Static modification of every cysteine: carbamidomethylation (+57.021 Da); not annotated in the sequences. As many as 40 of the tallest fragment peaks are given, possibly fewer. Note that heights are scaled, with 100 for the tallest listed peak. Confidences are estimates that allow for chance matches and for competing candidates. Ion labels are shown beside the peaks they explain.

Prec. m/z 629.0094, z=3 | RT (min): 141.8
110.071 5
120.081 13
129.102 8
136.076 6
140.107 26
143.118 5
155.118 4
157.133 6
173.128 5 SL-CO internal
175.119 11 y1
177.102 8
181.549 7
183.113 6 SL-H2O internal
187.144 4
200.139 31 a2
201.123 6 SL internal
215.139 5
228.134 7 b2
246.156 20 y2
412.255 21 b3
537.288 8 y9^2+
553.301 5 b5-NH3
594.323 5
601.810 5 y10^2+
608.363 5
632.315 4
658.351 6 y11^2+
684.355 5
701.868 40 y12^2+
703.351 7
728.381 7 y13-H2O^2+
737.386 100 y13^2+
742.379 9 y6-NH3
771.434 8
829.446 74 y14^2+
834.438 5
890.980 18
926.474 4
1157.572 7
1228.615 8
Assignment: NLK[Propionyl]ASLENSLREVEAR
Probability correct: 90%
Modifications: propionylation on K3 | Molecular formula: C79H137N25O28 | Mass error: -0.1 ppm | Intensity explained: 67% | Precursor neutral mass: 1884.006 Da

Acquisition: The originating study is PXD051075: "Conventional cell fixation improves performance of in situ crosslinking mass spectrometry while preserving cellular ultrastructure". Species listed for the study: Escherichia coli and Homo sapiens. Experimental condition: strain: A549; material: cells; treatment: 4% formaldehyde fixation; dose: 1 mM labeling reagent; time: 30 min labeling; medium: Ham's F-12K with 10% FBS. For digestion, trypsin was used. MS2 spectra: HCD, acquired on Orbitrap Eclipse.